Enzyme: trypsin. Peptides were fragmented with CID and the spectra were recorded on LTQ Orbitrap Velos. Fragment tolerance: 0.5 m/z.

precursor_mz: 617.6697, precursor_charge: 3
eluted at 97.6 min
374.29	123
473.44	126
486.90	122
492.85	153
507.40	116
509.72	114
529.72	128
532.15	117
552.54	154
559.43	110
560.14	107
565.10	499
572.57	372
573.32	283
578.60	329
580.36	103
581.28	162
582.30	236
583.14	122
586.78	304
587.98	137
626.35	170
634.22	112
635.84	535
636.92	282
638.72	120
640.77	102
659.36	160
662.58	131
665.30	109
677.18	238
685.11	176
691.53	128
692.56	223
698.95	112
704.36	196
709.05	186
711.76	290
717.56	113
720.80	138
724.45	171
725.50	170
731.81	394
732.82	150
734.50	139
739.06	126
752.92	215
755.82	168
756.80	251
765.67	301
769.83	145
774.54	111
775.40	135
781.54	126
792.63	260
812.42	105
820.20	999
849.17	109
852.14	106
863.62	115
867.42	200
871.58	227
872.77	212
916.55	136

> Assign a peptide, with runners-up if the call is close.
PDGAAAVLGDLPDSVVRAK
Assignment confidence: 99%
Lower-ranked matches: none

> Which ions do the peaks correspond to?
820.20 -> y17++ | 635.84 -> y12++ | 572.57 -> y5 | 578.60 -> y11++ | 582.30 -> b7 | 871.58 -> y8 | 867.42 -> b10 | 685.11 -> y13++ | 659.36 -> y6 | 492.85 -> y9++ | 720.80 -> y14++ | 473.44 -> y4 | 374.29 -> y3 | 774.54 -> y7